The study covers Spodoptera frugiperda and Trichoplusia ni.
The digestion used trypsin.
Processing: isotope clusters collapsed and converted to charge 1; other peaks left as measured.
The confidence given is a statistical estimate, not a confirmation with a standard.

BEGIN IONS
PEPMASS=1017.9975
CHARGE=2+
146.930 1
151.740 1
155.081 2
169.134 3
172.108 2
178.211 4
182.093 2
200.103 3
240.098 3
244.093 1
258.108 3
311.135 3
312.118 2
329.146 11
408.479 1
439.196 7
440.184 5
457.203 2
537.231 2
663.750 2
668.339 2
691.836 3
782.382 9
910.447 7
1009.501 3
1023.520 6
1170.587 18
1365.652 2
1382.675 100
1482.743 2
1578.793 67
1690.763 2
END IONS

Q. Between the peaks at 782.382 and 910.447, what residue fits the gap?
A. They sit 128.065 apart, and that matches glutamine (Q) (residue mass 128.059).

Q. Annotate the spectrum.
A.
  668.339 y6
  782.382 y8 +GG
  910.447 y9 +Q
  1023.520 y10 +L
  1170.587 y11 +F
  1382.675 y13 +PD
  691.836 y13(2+)
  1578.793 y15 +PV
  200.103 b2 +QA
  329.146 b3 +E
  457.203 b4 +Q
  1365.652 y13-NH3
  182.093 b2-H2O
  311.135 b3-H2O
  312.118 b3-NH3
  439.196 b4-H2O
  440.184 b4-NH3
  537.231 b5-NH3
  172.108 a2
  1009.501 precursor-NH3(2+)
  240.098 int. EQ-H2O
  258.108 int. EQ

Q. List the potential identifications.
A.
* QAEQPVPDFLQGGGTATYR: 0.99

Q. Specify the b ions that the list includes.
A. b2, b3 and b4.

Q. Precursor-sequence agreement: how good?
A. m/z (calc) = 1017.9976; error = -0.1 ppm.